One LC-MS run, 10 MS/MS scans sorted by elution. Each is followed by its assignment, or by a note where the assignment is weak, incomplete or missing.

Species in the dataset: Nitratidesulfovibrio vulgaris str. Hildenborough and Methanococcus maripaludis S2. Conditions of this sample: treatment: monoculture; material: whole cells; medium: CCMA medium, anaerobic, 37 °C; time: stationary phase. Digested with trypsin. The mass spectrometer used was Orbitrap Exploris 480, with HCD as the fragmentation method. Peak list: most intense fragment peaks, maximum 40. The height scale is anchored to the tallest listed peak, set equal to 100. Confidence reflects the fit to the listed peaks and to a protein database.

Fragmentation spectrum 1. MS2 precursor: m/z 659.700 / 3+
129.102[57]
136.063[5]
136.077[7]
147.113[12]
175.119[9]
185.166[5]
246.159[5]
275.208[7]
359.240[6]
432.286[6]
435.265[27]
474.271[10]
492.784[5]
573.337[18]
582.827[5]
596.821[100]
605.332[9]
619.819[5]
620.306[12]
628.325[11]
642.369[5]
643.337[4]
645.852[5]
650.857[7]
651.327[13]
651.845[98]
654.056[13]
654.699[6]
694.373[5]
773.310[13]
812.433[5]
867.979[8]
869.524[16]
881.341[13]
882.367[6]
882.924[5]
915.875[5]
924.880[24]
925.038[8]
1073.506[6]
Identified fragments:
* 129.102 = y1-H2O+
* 147.113 = y1+
* 275.208 = y2+
* 694.373 = b13++
* 867.979 = y16++
Match: KNGSIRPSFDTIAISDKK (confidence 60%)

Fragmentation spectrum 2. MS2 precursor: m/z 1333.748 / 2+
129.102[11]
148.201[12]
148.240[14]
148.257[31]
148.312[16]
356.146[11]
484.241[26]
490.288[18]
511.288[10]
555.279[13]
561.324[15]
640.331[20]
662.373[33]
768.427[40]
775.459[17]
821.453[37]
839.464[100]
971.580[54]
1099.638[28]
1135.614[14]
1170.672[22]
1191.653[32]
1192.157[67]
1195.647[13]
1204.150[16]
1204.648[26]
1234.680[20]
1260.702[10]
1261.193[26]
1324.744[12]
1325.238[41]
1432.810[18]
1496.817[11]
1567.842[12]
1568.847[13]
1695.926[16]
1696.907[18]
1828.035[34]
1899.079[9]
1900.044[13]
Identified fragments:
* 129.102 = a2+
* 356.146 = internal-PEE
* 484.241 = internal-KPEE
* 490.288 = y4+
* 511.288 = b5+
* 555.279 = internal-PEEKA
* 561.324 = y5+
* 640.331 = b6+
* 662.373 = y6+
* 768.427 = b7+
* 775.459 = y7+
* 821.453 = b8-H2O+
* 839.464 = b8+
* 971.580 = y9+
* 1099.638 = y11+
* 1135.614 = b11+
* 1170.672 = y12+
* 1191.653 = y23++
* 1192.157 = y23++ iso1
* 1195.647 = b24-NH3++
* 1204.150 = b24++
* 1204.648 = b24++ iso1
* 1234.680 = b12+
* 1260.702 = b25++
* 1261.193 = b25++ iso1
* 1324.744 = precursor-H2O++
* 1325.238 = precursor-NH3++
* 1432.810 = y14+
* 1496.817 = b14+
* 1567.842 = b15+
* 1568.847 = b15+ iso1
* 1828.035 = y18+
* 1899.079 = y19+
Match: VGKPEEKAPAQVVYAGAPVITATEIK (confidence 99%)
PTMs: none; Theoretical neutral mass: 2665.4691 Da; Cleavages seen: 16 of 25; Residues the ladder does not order: V1-K3, P4-E5, P9-Q11, V13-Y14, G16-A17, P18-V19, T23-E24

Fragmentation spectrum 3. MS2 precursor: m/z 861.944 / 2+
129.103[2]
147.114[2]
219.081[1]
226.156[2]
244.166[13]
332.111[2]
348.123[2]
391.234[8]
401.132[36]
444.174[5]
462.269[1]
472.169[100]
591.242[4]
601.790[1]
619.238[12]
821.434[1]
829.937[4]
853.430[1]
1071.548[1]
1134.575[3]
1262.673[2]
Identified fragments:
* 129.103 = y1-H2O+
* 147.114 = y1+
* 219.081 = b2+
* 348.123 = b3+
* 601.790 = b10++
* 829.937 = precursor-CH4SO++
* 853.430 = precursor-NH3++
* 1134.575 = y9+
* 1262.673 = y10+
Match: M(ox)AELKNELQEFQVK (confidence 90%)
PTMs: oxidation on M1; Theoretical neutral mass: 1721.8658 Da; Cleavages seen: 6 of 13; Residues the ladder does not order: M1-A2, N6-E10, F11-V13

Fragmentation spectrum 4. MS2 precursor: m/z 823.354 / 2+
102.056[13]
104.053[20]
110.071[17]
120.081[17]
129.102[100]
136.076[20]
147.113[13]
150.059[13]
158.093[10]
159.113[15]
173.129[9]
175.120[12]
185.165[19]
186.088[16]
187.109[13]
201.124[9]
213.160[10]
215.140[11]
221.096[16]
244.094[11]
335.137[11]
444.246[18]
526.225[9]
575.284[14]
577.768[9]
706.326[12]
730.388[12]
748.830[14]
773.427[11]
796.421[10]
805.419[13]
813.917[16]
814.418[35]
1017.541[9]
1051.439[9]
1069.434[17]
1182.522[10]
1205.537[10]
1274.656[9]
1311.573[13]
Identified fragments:
* 102.056 = immonium E
* 104.053 = immonium M
* 150.059 = y1+
* 159.113 = a2+
* 187.109 = b2+
* 221.096 = y2+
* 335.137 = y3+
* 444.246 = b4+
* 526.225 = b9-H2O++
* 575.284 = b5+
* 706.326 = b6+
* 748.830 = b13++
* 1051.439 = b9-H2O+
* 1069.434 = b9+
* 1182.522 = b10+
* 1311.573 = b11+
Match: SVKEMMDM(ox)TLENAM (confidence 95%); alternatively SVKEMM(ox)DMTLENAM (confidence 5%)
Too few site-determining ions to place the modification firmly.
PTMs: oxidation on M8; Theoretical neutral mass: 1644.6867 Da; Cleavages seen: 9 of 13; Residues the ladder does not order: S1-V2, K3-E4, D7-T9

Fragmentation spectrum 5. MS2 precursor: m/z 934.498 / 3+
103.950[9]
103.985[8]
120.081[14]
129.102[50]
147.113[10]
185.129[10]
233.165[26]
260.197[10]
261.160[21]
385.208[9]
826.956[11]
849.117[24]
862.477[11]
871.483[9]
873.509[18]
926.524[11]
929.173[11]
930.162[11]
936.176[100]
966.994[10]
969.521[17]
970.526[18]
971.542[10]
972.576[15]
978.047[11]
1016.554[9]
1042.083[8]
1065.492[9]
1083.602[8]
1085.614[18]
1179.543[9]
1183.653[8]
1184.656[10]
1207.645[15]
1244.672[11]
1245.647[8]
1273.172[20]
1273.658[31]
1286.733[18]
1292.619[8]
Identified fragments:
* 120.081 = immonium F
* 129.102 = y1-H2O+
* 147.113 = y1+
* 185.129 = b2+
* 969.521 = y9+
* 970.526 = y9+ iso1
* 1183.653 = y11+
* 1184.656 = y11+ iso1
Match: IAEEFKNDKPFEGLTIGMALHLEAK (confidence 60%)

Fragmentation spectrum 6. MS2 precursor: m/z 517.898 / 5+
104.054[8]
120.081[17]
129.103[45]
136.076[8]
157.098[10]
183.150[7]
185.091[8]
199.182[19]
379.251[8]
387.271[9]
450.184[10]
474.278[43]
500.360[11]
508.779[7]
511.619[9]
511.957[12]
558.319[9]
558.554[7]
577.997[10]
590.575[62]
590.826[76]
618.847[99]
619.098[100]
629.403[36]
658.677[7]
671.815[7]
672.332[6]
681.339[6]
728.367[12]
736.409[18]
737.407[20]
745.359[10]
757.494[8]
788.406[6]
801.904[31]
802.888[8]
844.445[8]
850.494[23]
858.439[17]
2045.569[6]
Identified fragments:
* 120.081 = immonium F
* 199.182 = a2+
* 379.251 = y6++
* 387.271 = y3+
* 500.360 = y4+
* 577.997 = y14+++
* 629.403 = y5+
* 757.494 = y6+
* 858.439 = b15++
Match: ILEGVRGENRSDIEFLKELIVR (confidence 90%)
PTMs: none; Theoretical neutral mass: 2584.4337 Da; Cleavages seen: 6 of 21; Residues the ladder does not order: I1-E8, N9-F15, I20-R22

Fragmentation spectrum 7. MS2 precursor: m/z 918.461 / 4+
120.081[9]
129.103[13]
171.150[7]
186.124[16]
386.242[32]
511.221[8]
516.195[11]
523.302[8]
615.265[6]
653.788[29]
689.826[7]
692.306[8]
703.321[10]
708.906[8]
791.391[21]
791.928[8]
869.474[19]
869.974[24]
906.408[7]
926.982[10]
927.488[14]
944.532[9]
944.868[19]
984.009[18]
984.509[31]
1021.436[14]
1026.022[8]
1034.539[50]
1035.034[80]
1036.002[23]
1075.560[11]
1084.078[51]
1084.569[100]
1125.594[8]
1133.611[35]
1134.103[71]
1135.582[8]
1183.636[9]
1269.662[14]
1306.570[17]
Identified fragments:
* 129.103 = y1-H2O+
* 386.242 = y4+
* 511.221 = b9++
* 523.302 = y5+
* 653.788 = b12++
* 692.306 = b6+
* 703.321 = b13++
* 791.391 = b7+
* 869.474 = y16++
* 869.974 = y16++ iso1
* 906.408 = b8+
* 926.982 = y17++
* 927.488 = y17++ iso1
* 984.009 = y18++
* 984.509 = y18++ iso1
* 1021.436 = b9+
* 1026.022 = y19-NH3++
* 1034.539 = y19++
* 1035.034 = y19++ iso1
* 1075.560 = y20-NH3++
* 1084.078 = y20++
* 1133.611 = y21++
* 1134.103 = y21++ iso1
* 1306.570 = b12+
Match: GMDKM(ox)LVDDLGDVVVTNDGVTILREMSVEHPAAK (confidence 50%); alternatively GM(ox)DKMLVDDLGDVVVTNDGVTILREMSVEHPAAK (confidence 40%)
Too few site-determining ions to place the modification firmly.

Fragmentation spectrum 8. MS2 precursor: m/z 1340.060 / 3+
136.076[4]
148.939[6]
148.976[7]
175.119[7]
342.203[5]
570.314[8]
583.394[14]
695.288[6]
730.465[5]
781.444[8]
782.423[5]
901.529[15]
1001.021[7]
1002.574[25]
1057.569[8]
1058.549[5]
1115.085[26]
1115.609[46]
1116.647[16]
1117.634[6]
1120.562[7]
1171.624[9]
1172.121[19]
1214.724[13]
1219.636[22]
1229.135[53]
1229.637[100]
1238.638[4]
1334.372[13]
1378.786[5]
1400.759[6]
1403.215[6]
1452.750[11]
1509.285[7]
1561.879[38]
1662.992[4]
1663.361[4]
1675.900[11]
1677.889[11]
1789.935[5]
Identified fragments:
* 136.076 = immonium Y
* 175.119 = y1+
* 342.203 = internal-LDI
* 583.394 = y5+
* 695.288 = b6+
* 730.465 = y6+
* 781.444 = y14++
* 901.529 = y8+
* 1001.021 = b18++
* 1002.574 = y9+
* 1057.569 = b19++
* 1115.085 = b20++
* 1120.562 = b10+
* 1171.624 = b21++
* 1172.121 = b21++ iso1
* 1214.724 = y11+
* 1219.636 = b11+
* 1229.135 = b22++
* 1229.637 = b22++ iso1
* 1334.372 = precursor-NH3+++
* 1561.879 = y14+
Match: YESSIDGLVRVPAKDQLELDIDPSYVITGNFPVVIR (confidence 90%)
PTMs: none; Theoretical neutral mass: 4017.1099 Da; Cleavages seen: 14 of 35; Residues the ladder does not order: Y1-D6, G7-R10, P12-E18, P23-Y25, V26-I27, G29-N30, P32-I35

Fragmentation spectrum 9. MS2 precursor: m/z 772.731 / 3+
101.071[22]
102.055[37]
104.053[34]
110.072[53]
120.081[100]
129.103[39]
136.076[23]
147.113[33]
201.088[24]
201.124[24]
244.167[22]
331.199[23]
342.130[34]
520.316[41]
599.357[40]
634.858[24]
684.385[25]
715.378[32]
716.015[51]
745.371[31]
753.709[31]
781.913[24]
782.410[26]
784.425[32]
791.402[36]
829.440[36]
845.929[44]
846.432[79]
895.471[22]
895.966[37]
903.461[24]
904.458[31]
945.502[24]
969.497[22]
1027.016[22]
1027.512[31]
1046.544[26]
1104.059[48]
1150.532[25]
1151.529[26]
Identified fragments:
* 102.055 = immonium E
* 104.053 = immonium M
* 120.081 = immonium F
* 129.103 = y1-H2O+
* 147.113 = y1+
* 244.167 = y2+
* 331.199 = y3+
* 715.378 = b6+
Match: ILDIEMIPENGFELEELSPK (confidence 60%)

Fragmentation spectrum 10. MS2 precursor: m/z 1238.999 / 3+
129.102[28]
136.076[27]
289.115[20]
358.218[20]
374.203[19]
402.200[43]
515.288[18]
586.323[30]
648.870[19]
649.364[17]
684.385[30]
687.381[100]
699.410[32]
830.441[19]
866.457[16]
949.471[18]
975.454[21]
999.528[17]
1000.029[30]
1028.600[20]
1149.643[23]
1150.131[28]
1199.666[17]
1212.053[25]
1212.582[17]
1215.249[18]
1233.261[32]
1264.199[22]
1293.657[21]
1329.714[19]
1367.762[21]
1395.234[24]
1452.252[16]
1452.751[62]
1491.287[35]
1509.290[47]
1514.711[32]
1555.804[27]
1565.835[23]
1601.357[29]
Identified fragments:
* 129.102 = y1-H2O+
* 289.115 = b3+
* 374.203 = a4+
* 402.200 = b4+
* 515.288 = b5+
* 586.323 = b6+
* 699.410 = b7+
* 1149.643 = y19++
* 1452.252 = y24++
Match: SSNIIALIDMMEVPAVQLQEIRDKIRDQM(ox)TLK (confidence 55%)